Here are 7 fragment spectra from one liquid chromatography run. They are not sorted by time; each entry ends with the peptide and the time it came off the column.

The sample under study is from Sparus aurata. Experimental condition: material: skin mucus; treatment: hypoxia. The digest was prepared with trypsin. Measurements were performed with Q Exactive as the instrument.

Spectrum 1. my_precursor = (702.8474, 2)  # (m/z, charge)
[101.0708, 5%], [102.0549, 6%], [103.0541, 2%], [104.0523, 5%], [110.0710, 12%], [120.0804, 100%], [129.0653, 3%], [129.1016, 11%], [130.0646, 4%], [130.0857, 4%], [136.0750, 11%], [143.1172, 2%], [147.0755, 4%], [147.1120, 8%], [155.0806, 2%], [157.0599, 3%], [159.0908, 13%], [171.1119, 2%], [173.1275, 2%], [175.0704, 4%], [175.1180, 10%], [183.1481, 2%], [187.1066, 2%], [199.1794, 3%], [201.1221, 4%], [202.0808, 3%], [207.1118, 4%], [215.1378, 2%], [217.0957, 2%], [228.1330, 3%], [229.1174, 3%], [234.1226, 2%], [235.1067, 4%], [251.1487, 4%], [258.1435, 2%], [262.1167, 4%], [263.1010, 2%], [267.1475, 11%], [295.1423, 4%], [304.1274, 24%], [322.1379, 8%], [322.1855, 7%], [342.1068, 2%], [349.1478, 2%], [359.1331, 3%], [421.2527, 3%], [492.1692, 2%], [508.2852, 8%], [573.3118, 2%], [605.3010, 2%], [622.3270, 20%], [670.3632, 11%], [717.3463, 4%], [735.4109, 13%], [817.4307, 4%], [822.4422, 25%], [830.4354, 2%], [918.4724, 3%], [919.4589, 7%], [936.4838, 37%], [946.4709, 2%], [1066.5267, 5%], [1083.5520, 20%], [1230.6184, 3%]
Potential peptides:
  SSFFNSINSVFR [secure, 99%]
Peak identities: [(175.1180, "y(1)"), (322.1855, "y(2)"), (421.2527, "y(3)"), (508.2852, "y(4)"), (622.3270, "y(5)"), (735.4109, "y(6)"), (822.4422, "y(7)"), (936.4838, "y(8)"), (1083.5520, "y(9)"), (1230.6184, "y(10)"), (175.0704, "b(2)"), (322.1379, "b(3)"), (605.3010, "y(5)-NH3"), (918.4724, "y(8)-H2O"), (919.4589, "y(8)-NH3"), (1066.5267, "y(9)-NH3"), (157.0599, "b(2)-H2O"), (304.1274, "b(3)-H2O"), (147.0755, "a(2)"), (173.1275, "int(SI-CO)"), (187.1066, "int(SV)"), (201.1221, "int(SI)"), (202.0808, "int(NS)"), (207.1118, "int(SF-CO)"), (217.0957, "int(SF-H2O)"), (228.1330, "int(IN)"), (234.1226, "int(FN-CO)"), (235.1067, "int(SF)"), (262.1167, "int(FN)"), (267.1475, "int(FF-CO)"), (295.1423, "int(FF)"), (349.1478, "int(FNS)"), (120.0804, "imm. F")]
RT (min): 135.5

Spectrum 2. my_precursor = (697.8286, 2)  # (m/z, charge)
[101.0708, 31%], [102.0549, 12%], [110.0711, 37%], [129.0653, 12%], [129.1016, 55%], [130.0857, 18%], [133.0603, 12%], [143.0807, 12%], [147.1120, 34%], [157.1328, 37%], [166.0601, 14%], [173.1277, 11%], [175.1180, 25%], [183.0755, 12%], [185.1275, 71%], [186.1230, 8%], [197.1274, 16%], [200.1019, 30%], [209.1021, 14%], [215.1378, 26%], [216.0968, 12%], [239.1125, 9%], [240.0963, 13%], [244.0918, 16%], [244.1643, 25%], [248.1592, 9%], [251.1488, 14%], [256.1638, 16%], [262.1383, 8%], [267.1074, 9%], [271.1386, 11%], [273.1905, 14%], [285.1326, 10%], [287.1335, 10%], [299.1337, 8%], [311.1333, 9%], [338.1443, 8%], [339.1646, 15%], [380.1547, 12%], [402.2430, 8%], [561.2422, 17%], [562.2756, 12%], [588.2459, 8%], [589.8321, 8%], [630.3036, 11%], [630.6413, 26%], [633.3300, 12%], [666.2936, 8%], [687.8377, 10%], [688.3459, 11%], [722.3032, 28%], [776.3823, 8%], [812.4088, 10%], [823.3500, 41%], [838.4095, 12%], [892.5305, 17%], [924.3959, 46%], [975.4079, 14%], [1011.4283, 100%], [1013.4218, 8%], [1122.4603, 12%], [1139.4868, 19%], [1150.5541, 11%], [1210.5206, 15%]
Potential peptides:
  LAAQSTTC[+57.0215]C[+57.0215]NLR [secure, 99%]
Peak identities: [(175.1180, "y(1)"), (402.2430, "y(3)"), (562.2756, "y(4)"), (722.3032, "y(5)"), (823.3500, "y(6)"), (924.3959, "y(7)"), (1011.4283, "y(8)"), (1139.4868, "y(9)"), (1210.5206, "y(10)"), (185.1275, "b(2)"), (256.1638, "b(3)"), (1122.4603, "y(9)-NH3"), (561.2422, "y(9)-H2O^2+"), (157.1328, "a(2)"), (271.1386, "int(AAQ)"), (287.1335, "int(AQS)"), (101.0708, "imm. Q")]
RT (min): 26.0

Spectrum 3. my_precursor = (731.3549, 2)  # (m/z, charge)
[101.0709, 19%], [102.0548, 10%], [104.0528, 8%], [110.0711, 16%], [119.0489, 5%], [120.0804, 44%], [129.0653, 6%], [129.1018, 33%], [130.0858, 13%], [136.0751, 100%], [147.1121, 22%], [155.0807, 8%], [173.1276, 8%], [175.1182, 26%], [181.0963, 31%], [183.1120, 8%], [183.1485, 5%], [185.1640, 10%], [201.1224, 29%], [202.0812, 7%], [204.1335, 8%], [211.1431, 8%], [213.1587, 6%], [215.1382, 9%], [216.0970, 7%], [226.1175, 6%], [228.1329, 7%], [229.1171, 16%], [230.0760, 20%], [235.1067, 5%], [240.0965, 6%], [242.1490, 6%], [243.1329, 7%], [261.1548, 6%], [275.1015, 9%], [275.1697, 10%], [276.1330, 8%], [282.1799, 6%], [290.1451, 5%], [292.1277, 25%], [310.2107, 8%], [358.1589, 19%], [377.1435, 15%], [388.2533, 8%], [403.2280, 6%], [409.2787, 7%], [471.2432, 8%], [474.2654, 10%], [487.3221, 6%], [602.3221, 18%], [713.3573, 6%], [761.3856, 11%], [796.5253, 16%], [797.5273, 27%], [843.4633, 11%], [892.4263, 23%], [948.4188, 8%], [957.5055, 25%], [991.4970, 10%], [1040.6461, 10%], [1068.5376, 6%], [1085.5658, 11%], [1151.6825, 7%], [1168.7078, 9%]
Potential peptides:
  NDFQNLQQALDR [secure, 99%]
Peak identities: [(175.1182, "y(1)"), (290.1451, "y(2)"), (403.2280, "y(3)"), (474.2654, "y(4)"), (602.3221, "y(5)"), (843.4633, "y(7)"), (957.5055, "y(8)"), (1085.5658, "y(9)"), (230.0760, "b(2)"), (377.1435, "b(3)"), (713.3573, "y(6)-NH3"), (1068.5376, "y(9)-NH3"), (202.0812, "a(2)"), (101.0709, "imm. Q"), (120.0804, "imm. F")]
Likely interfering peptide: YQQSGVPLVVLAGK, 2+, precursor 729.92. Ions: y(1) 147.1121, y(2) 204.1335, y(3) 275.1697, b(2) 292.1277, y(4) 388.2533, y(5) 487.3221, y(8) 796.5253
RT (min): 96.7

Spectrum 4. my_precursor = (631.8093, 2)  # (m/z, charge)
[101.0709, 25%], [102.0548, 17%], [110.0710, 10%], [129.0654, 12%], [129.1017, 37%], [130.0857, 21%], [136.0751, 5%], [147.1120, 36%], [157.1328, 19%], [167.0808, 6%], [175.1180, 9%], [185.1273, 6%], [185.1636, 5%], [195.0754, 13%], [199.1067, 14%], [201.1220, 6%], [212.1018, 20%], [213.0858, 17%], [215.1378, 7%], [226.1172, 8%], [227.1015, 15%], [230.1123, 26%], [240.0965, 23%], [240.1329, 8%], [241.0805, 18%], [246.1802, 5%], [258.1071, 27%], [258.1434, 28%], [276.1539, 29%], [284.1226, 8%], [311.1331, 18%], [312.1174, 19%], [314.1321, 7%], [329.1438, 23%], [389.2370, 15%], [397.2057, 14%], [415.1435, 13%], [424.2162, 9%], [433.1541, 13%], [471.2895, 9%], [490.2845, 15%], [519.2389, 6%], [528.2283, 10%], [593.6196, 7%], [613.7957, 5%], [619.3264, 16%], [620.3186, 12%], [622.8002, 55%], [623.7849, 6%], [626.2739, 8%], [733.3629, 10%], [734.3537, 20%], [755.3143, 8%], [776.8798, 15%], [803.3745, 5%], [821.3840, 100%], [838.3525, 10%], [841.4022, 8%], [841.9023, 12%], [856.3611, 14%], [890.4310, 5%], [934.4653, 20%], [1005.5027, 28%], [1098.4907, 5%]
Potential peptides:
  QEAISDETIEK [secure, 99%]
Peak identities: [(147.1120, "y(1)"), (276.1539, "y(2)"), (389.2370, "y(3)"), (490.2845, "y(4)"), (619.3264, "y(5)"), (734.3537, "y(6)"), (821.3840, "y(7)"), (934.4653, "y(8)"), (1005.5027, "y(9)"), (258.1071, "b(2)"), (329.1438, "b(3)"), (129.1017, "y(1)-H2O"), (130.0857, "y(1)-NH3"), (258.1434, "y(2)-H2O"), (803.3745, "y(7)-H2O"), (240.0965, "b(2)-H2O"), (241.0805, "b(2)-NH3"), (311.1331, "b(3)-H2O"), (312.1174, "b(3)-NH3"), (424.2162, "b(4)-H2O"), (626.2739, "b(6)-H2O"), (755.3143, "b(7)-H2O"), (856.3611, "b(8)-H2O"), (1098.4907, "b(10)-H2O"), (101.0709, "a(1)"), (230.1123, "a(2)"), (622.8002, "parent-H2O^2+"), (157.1328, "int(AI-CO)"), (185.1273, "int(AI)"), (201.1220, "int(IS)"), (215.1378, "int(TI)"), (433.1541, "int(SDET)"), (102.0548, "imm. E")]
RT (min): 33.5

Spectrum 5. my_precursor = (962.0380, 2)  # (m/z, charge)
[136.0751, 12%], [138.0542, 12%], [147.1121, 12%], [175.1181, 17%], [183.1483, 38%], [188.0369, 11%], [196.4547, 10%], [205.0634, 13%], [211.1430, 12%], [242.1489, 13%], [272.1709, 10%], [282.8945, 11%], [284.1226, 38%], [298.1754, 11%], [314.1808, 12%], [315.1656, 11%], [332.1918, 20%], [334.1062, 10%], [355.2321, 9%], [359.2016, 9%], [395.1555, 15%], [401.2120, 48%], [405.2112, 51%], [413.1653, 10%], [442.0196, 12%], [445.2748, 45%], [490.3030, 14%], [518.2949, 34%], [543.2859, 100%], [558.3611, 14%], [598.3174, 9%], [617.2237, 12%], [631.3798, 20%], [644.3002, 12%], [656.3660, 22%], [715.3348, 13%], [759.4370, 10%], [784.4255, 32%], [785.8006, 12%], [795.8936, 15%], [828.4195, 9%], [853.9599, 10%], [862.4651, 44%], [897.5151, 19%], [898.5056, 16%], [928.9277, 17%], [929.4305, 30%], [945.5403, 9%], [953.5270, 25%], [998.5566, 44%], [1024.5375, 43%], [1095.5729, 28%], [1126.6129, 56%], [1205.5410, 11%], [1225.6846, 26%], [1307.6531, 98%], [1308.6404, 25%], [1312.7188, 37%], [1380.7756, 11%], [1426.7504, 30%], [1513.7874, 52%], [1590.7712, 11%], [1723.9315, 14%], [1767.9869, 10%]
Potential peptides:
  KAPISNSVQTIQLPSSPR [secure, 99%]
Peak identities: [(175.1181, "y(1)"), (272.1709, "y(2)"), (359.2016, "y(3)"), (543.2859, "y(5)"), (656.3660, "y(6)"), (784.4255, "y(7)"), (897.5151, "y(8)"), (998.5566, "y(9)"), (1126.6129, "y(10)"), (1225.6846, "y(11)"), (1312.7188, "y(12)"), (1426.7504, "y(13)"), (1513.7874, "y(14)"), (1723.9315, "y(16)"), (862.4651, "y(16)^2+"), (1380.7756, "b(13)"), (853.9599, "y(16)-NH3^2+"), (953.5270, "parent-NH3^2+"), (298.1754, "int(PIS)"), (315.1656, "int(ISN)"), (355.2321, "int(IQL)"), (598.3174, "int(PISNSV)")]
Likely interfering peptide: GM[+15.9949]EPADPDAPVLAAGDPER, 2+, precursor 962.44. Ions: b(2) 205.0634, b(3) 334.1062, y(3) 401.2120, b(6) 617.2237, y(6) 644.3002, y(7) 715.3348, y(8) 828.4195, y(10) 1024.5375, y(11) 1095.5729, y(13) 1307.6531, y(16) 1590.7712
RT (min): 69.5

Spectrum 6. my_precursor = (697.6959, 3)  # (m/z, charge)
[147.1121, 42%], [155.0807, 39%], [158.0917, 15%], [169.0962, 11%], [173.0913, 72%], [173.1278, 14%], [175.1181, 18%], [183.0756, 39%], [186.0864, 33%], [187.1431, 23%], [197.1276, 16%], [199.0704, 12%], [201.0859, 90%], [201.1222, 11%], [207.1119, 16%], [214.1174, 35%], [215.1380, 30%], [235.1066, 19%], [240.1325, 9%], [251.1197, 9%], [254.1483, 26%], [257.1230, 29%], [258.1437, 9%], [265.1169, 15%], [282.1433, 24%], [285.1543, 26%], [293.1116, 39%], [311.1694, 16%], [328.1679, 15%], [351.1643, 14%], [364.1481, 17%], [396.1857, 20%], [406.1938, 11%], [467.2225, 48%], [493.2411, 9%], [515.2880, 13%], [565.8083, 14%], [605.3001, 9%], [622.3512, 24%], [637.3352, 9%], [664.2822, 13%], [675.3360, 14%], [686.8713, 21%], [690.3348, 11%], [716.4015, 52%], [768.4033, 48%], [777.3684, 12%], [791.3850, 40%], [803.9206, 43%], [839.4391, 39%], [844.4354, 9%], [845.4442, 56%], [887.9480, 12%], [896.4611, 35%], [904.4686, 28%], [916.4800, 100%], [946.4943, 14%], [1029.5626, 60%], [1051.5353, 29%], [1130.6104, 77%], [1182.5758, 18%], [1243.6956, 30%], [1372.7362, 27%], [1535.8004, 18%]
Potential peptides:
  EAVNAAYELTLAEGNRLEK [secure, 99%]
Peak identities: [(147.1121, "y(1)"), (716.4015, "y(6)"), (845.4442, "y(7)"), (916.4800, "y(8)"), (1029.5626, "y(9)"), (515.2880, "y(9)^2+"), (1130.6104, "y(10)"), (565.8083, "y(10)^2+"), (1243.6956, "y(11)"), (622.3512, "y(11)^2+"), (1372.7362, "y(12)"), (686.8713, "y(12)^2+"), (1535.8004, "y(13)"), (768.4033, "y(13)^2+"), (803.9206, "y(14)^2+"), (839.4391, "y(15)^2+"), (896.4611, "y(16)^2+"), (201.0859, "b(2)"), (258.1437, "y(2)-H2O"), (887.9480, "y(16)-NH3^2+"), (183.0756, "b(2)-H2O"), (282.1433, "b(3)-H2O"), (396.1857, "b(4)-H2O"), (467.2225, "b(5)-H2O"), (173.0913, "a(2)"), (158.0917, "int(NA-CO)"), (186.0864, "int(NA)"), (187.1431, "int(LT-CO)"), (197.1276, "int(LT-H2O)"), (207.1119, "int(AY-CO)"), (214.1174, "int(VN)"), (215.1380, "int(LT)"), (235.1066, "int(AY)"), (257.1230, "int(NAA)"), (265.1169, "int(YE-CO)"), (285.1543, "int(AVN)"), (293.1116, "int(YE)"), (364.1481, "int(AYE)"), (406.1938, "int(YEL)")]
RT (min): 97.5

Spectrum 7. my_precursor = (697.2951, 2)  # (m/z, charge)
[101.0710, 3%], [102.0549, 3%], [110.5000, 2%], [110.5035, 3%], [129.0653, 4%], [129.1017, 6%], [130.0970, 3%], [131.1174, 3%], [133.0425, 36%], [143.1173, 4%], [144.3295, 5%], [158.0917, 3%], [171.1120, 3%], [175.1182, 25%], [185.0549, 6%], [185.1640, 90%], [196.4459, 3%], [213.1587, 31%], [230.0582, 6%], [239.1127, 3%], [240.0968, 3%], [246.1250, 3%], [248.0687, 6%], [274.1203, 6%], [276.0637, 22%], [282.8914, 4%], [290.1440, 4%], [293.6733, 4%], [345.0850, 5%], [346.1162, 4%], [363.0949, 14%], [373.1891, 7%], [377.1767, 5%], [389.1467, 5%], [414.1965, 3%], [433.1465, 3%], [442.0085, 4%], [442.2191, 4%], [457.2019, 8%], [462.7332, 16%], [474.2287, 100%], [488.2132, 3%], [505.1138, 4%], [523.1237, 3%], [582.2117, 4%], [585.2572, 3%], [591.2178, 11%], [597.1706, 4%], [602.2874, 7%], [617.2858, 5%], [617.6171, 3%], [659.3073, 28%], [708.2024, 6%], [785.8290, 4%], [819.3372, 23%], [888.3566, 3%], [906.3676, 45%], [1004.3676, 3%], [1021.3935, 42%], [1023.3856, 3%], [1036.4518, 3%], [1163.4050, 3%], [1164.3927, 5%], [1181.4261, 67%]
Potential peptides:
  VIC[+57.0215]DSC[+57.0215]GQPSDR [secure, 99%]
Peak identities: [(175.1182, "y(1)"), (290.1440, "y(2)"), (377.1767, "y(3)"), (474.2287, "y(4)"), (602.2874, "y(5)"), (659.3073, "y(6)"), (819.3372, "y(7)"), (906.3676, "y(8)"), (1021.3935, "y(9)"), (1181.4261, "y(10)"), (591.2178, "y(10)^2+"), (213.1587, "b(2)"), (373.1891, "b(3)"), (488.2132, "b(4)"), (158.0917, "y(1)-NH3"), (457.2019, "y(4)-NH3"), (585.2572, "y(5)-NH3"), (888.3566, "y(8)-H2O"), (1004.3676, "y(9)-NH3"), (1163.4050, "y(10)-H2O"), (1164.3927, "y(10)-NH3"), (582.2117, "y(10)-H2O^2+"), (185.1640, "a(2)"), (230.0582, "int(SC[+57.0215]-H2O)"), (246.1250, "int(IC[+57.0215]-CO)"), (248.0687, "int(SC[+57.0215])"), (274.1203, "int(IC[+57.0215])"), (276.0637, "int(C[+57.0215]D)"), (345.0850, "int(C[+57.0215]DS-H2O)"), (346.1162, "int(C[+57.0215]GQ)"), (363.0949, "int(C[+57.0215]DS)"), (389.1467, "int(IC[+57.0215]D)"), (433.1465, "int(SC[+57.0215]GQ)"), (523.1237, "int(C[+57.0215]DSC[+57.0215])"), (101.0710, "imm. Q"), (133.0425, "imm. C(cam)")]
RT (min): 21.2